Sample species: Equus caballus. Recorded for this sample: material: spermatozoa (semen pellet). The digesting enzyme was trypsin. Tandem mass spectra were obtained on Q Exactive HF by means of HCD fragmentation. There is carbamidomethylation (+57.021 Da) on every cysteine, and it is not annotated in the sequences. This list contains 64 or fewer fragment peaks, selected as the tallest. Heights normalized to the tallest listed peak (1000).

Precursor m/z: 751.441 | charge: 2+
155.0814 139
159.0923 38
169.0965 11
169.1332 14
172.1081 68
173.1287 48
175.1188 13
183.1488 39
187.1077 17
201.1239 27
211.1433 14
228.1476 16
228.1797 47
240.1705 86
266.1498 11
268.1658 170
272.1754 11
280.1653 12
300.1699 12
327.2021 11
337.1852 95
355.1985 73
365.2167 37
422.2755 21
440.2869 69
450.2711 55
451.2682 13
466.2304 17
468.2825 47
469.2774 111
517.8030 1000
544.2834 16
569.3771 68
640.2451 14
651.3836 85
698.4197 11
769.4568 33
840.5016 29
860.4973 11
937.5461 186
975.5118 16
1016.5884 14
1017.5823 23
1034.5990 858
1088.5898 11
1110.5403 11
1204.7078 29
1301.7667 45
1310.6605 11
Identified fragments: 175.12 is y1 +R, 569.38 is y5, 698.42 is y6 +E, 769.46 is y7 +A, 840.50 is y8 +A, 937.55 is y9 +P, 469.28 is y9++, 1034.60 is y10 +P, 517.80 is y10++, 1204.71 is y12 +GL, 1301.77 is y13 +P, 651.38 is y13++, 201.12 is b2 +SL, 355.20 is b4 +PG, 468.28 is b5 +L, 228.15 is y2-H2O, 1016.59 is y10-H2O, 1017.58 is y10-NH3, 280.17 is b3-H2O, 337.19 is b4-H2O, 450.27 is b5-H2O, 173.13 is a2, 327.20 is a4, 440.29 is a5, 155.08 is internal PG, 169.10 is internal PA, 183.15 is internal LP-CO, 211.14 is internal LP, 266.15 is internal PPA, 268.17 is internal LPG, 365.22 is internal PGLP, 466.23 is internal PPAAE
Peptide call: SLPGLPPAAEPLLAR
P(correct): 0.99
Mods: none | Formula: C69H116N18O19 | Intensity explained: 89% | Bonds covered: 10 of 14